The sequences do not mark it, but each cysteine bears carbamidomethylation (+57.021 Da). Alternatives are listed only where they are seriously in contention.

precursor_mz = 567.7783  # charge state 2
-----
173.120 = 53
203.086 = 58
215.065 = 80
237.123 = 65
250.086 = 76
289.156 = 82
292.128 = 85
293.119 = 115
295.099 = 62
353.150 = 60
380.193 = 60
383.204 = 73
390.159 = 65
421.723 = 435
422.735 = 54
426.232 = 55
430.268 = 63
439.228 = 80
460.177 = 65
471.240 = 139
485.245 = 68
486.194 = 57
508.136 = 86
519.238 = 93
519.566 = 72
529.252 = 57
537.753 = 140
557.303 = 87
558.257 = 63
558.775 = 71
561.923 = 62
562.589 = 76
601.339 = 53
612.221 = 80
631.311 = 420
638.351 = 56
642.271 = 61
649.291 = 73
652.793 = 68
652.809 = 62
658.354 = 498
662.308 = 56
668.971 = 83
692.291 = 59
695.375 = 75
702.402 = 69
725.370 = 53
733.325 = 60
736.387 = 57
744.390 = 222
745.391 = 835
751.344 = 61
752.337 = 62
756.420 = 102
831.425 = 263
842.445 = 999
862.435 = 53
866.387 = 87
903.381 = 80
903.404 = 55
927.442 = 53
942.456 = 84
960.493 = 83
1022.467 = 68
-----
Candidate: YEPSGINAQR
Match probability: 0.90
Elemental formula: C48H75N15O17 | Precursor mass error: -4.0 ppm | Explained intensity: 40% | Protein match: 1-phosphatidylinositol 4,5-bisphosphate phosphodiesterase beta-2 (PLCB2, Q00722) | Species: Homo sapiens | Order taken from the database: Y1-E2, I6-R10
Peak annotations: b2 (293.119); b3 (390.159); y8 2+ (421.723); precursor-H2O 2+ (558.775); y5 (601.339); y6 (658.354); y7 (745.391); y8 (842.445)

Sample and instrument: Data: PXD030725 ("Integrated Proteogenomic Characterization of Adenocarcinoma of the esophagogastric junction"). Taxon: Homo sapiens. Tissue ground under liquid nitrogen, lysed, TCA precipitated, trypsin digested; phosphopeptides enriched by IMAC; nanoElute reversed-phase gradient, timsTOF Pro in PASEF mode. The sample: material: esophagogastric junction tissue. Digestion of the proteins employed trypsin.